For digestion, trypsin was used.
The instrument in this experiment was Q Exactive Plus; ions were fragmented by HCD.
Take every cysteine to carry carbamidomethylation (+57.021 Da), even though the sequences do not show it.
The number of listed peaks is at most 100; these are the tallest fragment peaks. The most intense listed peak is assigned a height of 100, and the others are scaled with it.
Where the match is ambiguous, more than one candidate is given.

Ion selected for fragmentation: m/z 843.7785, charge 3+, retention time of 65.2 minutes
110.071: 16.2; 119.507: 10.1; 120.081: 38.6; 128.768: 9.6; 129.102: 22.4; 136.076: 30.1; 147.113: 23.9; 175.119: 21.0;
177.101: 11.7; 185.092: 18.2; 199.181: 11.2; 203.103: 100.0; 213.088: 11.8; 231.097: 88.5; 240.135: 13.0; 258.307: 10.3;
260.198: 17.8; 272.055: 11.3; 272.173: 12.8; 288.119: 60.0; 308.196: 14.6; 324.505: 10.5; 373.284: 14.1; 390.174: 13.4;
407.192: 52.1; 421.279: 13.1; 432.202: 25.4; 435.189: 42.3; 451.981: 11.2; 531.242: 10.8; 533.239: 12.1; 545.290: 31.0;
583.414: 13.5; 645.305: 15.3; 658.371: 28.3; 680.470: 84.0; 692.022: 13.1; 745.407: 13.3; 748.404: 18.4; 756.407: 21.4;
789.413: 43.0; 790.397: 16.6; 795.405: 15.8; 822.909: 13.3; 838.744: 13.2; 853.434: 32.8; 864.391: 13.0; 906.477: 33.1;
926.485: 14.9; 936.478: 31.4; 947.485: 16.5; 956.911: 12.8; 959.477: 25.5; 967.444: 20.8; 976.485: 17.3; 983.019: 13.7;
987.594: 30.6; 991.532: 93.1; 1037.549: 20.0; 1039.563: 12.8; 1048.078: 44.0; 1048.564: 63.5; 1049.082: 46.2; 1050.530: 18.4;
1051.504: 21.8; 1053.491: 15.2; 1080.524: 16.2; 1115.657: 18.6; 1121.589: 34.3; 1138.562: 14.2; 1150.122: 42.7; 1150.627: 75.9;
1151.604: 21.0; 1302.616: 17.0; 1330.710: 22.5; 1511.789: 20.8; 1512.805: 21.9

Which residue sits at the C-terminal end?
It is lysine (K).

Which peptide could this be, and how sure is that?
TEGFIGLNSVHCVQGSYPPLLLK
Certainty: 99%

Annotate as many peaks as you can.
- 110.071: H immonium
- 120.081: F immonium
- 129.102: y1-H2O
- 136.076: Y immonium
- 147.113: y1
- 203.103: a2
- 213.088: b2-H2O
- 231.097: b2
- 260.198: y2
- 288.119: b3
- 308.196: PPL internal
- 373.284: y3
- 407.192: a4
- 421.279: PPLL internal
- 435.189: b4
- 583.414: y5
- 680.470: y6
- 756.407: y13²⁺
- 906.477: y16²⁺
- 983.019: y18-NH3²⁺
- 987.594: y9
- 991.532: y18²⁺
- 1039.563: y19-NH3²⁺
- 1048.078: y19²⁺
- 1115.657: y10
- 1121.589: y20²⁺
- 1138.562: b11-NH3
- 1150.122: y21²⁺
- 1150.627: y21²⁺ 13C
- 1511.789: y13

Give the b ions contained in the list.
b2, b3 and b4.

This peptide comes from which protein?
Serine/threonine-protein kinase haspin (HASPIN, Q8TF76), residues 553 to 575.

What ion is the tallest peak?
m/z 203.103 is identified as a2, representing the first 2 residues (TE), charge 1+, minus CO.